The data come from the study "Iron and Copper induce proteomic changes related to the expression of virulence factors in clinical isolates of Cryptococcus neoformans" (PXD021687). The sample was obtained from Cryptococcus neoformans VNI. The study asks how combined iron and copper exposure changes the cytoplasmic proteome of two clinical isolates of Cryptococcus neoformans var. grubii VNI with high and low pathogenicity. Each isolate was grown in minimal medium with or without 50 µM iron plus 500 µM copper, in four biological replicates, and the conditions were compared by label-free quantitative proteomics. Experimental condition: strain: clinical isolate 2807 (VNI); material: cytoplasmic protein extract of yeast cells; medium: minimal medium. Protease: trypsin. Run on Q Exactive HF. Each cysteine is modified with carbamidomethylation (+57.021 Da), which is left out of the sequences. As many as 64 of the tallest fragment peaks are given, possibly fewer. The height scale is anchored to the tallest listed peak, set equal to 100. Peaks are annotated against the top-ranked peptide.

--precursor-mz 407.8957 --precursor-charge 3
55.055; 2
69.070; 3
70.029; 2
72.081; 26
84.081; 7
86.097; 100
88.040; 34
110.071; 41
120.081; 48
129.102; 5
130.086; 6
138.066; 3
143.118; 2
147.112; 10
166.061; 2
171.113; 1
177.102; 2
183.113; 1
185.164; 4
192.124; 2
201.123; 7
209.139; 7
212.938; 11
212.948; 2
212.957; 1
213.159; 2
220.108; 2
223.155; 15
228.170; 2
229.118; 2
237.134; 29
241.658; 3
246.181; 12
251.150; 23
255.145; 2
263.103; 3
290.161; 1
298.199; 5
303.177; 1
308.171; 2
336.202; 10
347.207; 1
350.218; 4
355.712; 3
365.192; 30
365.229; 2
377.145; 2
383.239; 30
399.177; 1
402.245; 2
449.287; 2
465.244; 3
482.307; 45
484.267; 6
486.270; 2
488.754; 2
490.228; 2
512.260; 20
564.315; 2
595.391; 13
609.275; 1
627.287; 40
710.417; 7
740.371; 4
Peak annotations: {"147.112": "y1", "246.181": "y2", "383.239": "y3", "192.124": "y3++", "482.307": "y4", "241.658": "y4++", "595.391": "y5", "298.199": "y5++", "710.417": "y6", "355.712": "y6++", "486.270": "y9++", "251.150": "b2", "308.171": "b3", "365.192": "b4", "512.260": "b5", "627.287": "b6", "740.371": "b7", "488.754": "b9++", "129.102": "y1-H2O", "130.086": "y1-NH3", "228.170": "y2-H2O", "365.229": "y3-H2O", "290.161": "b3-H2O", "609.275": "b6-H2O", "223.155": "a2", "484.267": "a5", "143.118": "int. LG-CO", "171.113": "int. LG", "185.164": "int. IV-CO", "201.123": "int. DI-CO", "209.139": "int. VH-CO", "213.159": "int. IV", "229.118": "int. DI", "237.134": "int. VH", "263.103": "int. FD", "336.202": "int. VHV", "350.218": "int. IVH", "377.145": "int. GGFD", "449.287": "int. IVHV", "465.244": "int. DIVH", "72.081": "immonium V", "84.081": "immonium K-NH3", "86.097": "immonium L/I", "88.040": "immonium D", "110.071": "immonium H", "120.081": "immonium F"}
Interpretation: HLGGFDIVHVK
How sure: near certain
Modifications: none
Share of listed intensity explained: 94%
Cleavages seen: 9 of 10
Taxon: Cryptococcus neoformans
Observed mass: 1220.665 Da
Residues whose order the peaks leave open: H1-L2